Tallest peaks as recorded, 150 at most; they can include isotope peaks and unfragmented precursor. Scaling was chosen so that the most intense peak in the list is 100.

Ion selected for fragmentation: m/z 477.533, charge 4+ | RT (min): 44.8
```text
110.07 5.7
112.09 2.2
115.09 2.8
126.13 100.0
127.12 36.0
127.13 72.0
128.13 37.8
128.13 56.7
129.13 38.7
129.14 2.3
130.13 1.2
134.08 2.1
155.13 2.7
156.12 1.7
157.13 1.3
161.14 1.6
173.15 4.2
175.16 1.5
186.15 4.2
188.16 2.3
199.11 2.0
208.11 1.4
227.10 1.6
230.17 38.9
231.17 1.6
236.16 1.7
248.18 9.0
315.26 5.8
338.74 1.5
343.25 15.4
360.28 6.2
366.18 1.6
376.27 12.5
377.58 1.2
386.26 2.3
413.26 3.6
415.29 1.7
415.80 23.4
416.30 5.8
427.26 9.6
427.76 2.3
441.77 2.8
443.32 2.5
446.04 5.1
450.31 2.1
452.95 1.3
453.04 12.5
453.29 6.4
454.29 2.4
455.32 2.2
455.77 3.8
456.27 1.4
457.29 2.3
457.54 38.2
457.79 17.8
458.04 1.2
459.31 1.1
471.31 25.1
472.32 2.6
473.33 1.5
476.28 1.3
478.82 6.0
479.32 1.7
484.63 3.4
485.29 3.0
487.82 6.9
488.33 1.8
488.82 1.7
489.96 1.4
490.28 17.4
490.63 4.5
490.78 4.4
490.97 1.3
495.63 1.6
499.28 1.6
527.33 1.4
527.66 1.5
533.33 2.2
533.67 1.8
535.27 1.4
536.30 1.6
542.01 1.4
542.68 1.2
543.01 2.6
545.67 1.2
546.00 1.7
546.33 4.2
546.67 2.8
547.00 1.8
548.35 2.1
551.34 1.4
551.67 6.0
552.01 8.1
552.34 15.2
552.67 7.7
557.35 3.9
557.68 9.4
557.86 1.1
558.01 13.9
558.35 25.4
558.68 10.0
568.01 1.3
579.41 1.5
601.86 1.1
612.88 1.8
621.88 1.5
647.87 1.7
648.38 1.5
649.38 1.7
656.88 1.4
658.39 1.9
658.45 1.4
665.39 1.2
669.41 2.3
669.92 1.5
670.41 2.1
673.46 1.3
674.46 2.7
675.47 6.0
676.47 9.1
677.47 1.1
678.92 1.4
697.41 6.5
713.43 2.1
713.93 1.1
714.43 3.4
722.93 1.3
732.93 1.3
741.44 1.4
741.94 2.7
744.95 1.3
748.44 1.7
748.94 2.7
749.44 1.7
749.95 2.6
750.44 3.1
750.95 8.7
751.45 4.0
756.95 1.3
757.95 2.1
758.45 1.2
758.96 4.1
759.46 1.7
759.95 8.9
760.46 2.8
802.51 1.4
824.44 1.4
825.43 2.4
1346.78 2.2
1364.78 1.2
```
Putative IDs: {"[TMT6plex]-LQPERGS[Phospho]PK[TMT6plex]K[TMT6plex]": "secure"}
PTMs: a TMT 6/10/11-plex tag on the N-terminus, phosphorylation on S7, a TMT 6/10/11-plex tag on K9 and a TMT 6/10/11-plex tag on K10 | Elemental formula: C73[13C]12H147N19[15N]3O24P | Explained intensity: 57% | Bond coverage: 7 of 9 | Protein's organism: Homo sapiens
Annotated peaks:
376.27  y1
415.80  y3++
343.25  b1
471.31  b2
697.41  b4
427.26  b5++
455.77  b6++
450.31  y4-H3PO4++
551.34  b3-NH3
490.28  b7-H3PO4++
315.26  a1
443.32  a2
669.41  a4
453.04  p-H3PO4++++
112.09  Imm-R-NH3
230.17  cleaved tag
126.13  reporter ion
127.12  reporter ion
127.13  reporter ion
128.13  reporter ion
128.13  reporter ion
129.13  reporter ion
129.14  reporter ion
130.13  reporter ion
231.17  cleaved tag 13C
416.30  y3++ 13C
427.76  b5++ 13C
453.29  p-H3PO4++++ 13C
456.27  b6++ 13C
472.32  b2 13C
490.78  b7-H3PO4++ 13C

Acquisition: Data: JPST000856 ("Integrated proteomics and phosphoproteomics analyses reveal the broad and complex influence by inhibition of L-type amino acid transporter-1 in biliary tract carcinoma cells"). The sample was obtained from Homo sapiens. Conditions of this sample: strain: HuCCT1; material: biliary tract cancer cells; extract: IMAC phosphopeptide enrichment. Digestion: trypsin. Instrument used: Q Exactive.